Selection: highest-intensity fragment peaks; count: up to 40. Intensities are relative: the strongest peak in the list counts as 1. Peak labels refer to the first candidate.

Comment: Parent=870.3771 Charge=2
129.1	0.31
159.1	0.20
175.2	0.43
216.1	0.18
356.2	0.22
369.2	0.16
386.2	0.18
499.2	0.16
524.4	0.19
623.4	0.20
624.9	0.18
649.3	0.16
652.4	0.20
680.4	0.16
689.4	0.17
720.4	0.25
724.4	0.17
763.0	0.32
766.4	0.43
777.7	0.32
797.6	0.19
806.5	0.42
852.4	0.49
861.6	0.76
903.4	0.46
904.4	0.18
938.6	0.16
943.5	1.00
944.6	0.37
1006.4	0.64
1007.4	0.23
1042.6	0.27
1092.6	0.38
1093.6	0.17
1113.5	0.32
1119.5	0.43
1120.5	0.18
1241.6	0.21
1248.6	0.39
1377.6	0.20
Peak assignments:
- 175.2: y(1) +R
- 652.4: y(5)
- 766.4: y(6) +N
- 903.4: y(7) +H
- 1006.4: y(8) +C
- 1119.5: y(9) +L
- 1248.6: y(10) +E
- 624.9: y(10)^2
- 1377.6: y(11) +E
- 689.4: y(11)^2
- 763.0: y(12)^2 +F
- 806.5: y(13)^2 +S
- 129.1: b(2) +GA
- 216.1: b(3) +S
- 680.4: y(11)-H2O^2
- 797.6: y(13)-H2O^2
- 861.6: precursor-H2O^2
- 904.4: y(7) M+1
- 1007.4: y(8) M+1
- 1120.5: y(9) M+1
Hits:
* GASFEELCHNYAQDR	0.99
Molecular formula: C73H106N22O26S; Explained intensity: 54%; Cleavages seen: 10 of 14; Protein match: Unconventional myosin-XVIIIa (Myo18a, Q9JMH9); Protein positions: 802-816; Taxon: Mus musculus; Order not shown by the fragments: G1-A2, Y11-D14

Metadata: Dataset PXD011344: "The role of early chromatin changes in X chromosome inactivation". Sample from Mus musculus. Sample conditions: strain: TX1072 female embryonic stem cell line or derived clone; material: embryonic stem cell nuclear extract; extract: anti-FLAG immunoprecipitation, on-bead digest. Enzyme: trypsin. The spectra come from Orbitrap Fusion, and fragmentation was by HCD. The fragment scans are low resolution (about ±0.5 m/z).